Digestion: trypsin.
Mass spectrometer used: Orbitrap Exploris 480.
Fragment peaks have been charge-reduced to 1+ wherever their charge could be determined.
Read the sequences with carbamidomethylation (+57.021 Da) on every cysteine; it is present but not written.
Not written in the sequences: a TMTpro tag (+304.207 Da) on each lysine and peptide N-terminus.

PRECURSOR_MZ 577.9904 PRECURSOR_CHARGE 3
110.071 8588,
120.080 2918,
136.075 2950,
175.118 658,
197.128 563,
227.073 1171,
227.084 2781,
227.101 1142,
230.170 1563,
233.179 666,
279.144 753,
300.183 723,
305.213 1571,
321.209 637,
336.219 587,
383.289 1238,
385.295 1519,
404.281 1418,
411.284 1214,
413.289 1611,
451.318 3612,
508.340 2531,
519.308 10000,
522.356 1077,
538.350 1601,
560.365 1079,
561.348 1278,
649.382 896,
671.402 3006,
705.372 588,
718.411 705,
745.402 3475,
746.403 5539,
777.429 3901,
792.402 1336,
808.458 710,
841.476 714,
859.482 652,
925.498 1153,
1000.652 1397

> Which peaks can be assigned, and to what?
| m/z | ion |
|---|---|
| 451.318 | y1 +K |
| 508.340 | y2 +G |
| 671.402 | y3 +Y |
| 808.458 | y4 +H |
| 777.429 | b4 |
| 110.071 | immonium H |
| 120.080 | immonium F |
| 136.075 | immonium Y |
| 305.213 | intact tag |

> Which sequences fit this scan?
  ETLEFHYGK (98%)

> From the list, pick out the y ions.
y1, y2, y3 and y4.

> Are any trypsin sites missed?
None.

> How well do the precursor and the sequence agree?
m/z (calc) = 577.9902; error = +0.3 ppm.

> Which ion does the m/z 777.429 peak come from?
m/z 777.429, ion b4, the first 4 residues (ETLE), charge 1+.